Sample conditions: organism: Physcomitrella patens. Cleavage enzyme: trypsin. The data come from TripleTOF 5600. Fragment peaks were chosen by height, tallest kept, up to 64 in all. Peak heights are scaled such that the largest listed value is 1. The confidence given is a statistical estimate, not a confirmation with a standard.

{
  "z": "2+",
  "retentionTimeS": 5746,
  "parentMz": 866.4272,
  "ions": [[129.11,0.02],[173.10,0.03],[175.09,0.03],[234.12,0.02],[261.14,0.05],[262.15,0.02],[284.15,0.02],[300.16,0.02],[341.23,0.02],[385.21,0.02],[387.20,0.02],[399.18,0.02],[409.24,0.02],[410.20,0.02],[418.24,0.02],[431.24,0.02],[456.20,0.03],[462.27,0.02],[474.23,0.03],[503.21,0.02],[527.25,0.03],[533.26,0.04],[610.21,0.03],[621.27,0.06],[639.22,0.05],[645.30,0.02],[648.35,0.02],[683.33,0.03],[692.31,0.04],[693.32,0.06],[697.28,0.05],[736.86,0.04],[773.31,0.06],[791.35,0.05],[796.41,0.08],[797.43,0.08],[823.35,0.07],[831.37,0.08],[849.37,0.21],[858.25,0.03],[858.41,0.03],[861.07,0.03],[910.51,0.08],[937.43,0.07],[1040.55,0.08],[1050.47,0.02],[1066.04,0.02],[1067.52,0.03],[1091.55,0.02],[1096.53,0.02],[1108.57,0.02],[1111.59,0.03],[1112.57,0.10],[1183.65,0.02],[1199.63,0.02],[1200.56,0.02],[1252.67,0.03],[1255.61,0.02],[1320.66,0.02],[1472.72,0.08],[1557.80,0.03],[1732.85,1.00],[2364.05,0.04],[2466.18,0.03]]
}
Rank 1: DNKPDLILMASGSELE (0.90)
Formula: C73H122N18O28S; Calculated mass: 1730.8397 Da; Error: +0.1 ppm; Matched intensity: 13%; Bond coverage: 7 of 15; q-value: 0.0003; Neutral mass: 1730.840 Da; Termini: one end was not made by the enzyme
Fragment assignments: 796.41 = b7, 1040.55 = b9, 823.35 = y8, 621.27 = y6, 261.14 = y2, 692.31 = y7, 1111.59 = b10, 683.33 = b6, 1255.61 = b12